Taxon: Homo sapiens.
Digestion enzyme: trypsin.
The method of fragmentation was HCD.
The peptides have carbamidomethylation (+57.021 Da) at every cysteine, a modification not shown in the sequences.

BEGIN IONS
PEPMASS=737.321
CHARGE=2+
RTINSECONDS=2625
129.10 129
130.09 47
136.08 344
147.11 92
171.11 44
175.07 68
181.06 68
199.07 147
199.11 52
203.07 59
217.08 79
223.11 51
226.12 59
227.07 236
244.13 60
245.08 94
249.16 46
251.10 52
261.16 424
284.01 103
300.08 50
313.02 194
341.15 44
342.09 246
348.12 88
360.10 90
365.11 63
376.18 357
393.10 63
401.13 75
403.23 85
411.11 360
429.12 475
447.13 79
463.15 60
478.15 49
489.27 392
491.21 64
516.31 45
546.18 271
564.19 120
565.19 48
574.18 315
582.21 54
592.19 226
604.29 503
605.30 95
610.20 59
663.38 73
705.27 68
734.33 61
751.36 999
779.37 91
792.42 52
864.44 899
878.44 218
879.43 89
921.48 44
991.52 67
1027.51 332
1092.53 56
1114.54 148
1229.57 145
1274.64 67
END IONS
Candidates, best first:
#1 EDDSYLFDLDNK: 99%
Calculated mass: 1472.6307 Da | Intensity explained: 68% | Bonds covered: 10 of 11 | Protein match: Histone-lysine N-methyltransferase EHMT2 (EHMT2, Q96KQ7) | Taxon: Homo sapiens | Stretches of unproven order: E1-D2
Fragment annotation:
* 129.10 = y1-H2O
* 130.09 = y1-NH3
* 136.08 = imm Y
* 147.11 = y1
* 175.07 = int. DS-CO
* 203.07 = int. DS
* 217.08 = a2
* 223.11 = int. SY-CO
* 227.07 = b2-H2O
* 244.13 = y2-NH3
* 245.08 = b2
* 251.10 = int. SY
* 261.16 = y2
* 342.09 = b3-H2O
* 360.10 = b3
* 376.18 = y3
* 429.12 = b4-H2O
* 447.13 = b4
* 489.27 = y4
* 491.21 = int. FDLD
* 582.21 = a5
* 592.19 = b5-H2O
* 604.29 = y5
* 610.20 = b5
* 705.27 = b6-H2O
* 734.33 = y6-NH3
* 751.36 = y6
* 864.44 = y7
* 1027.51 = y8
* 1114.54 = y9
* 1229.57 = y10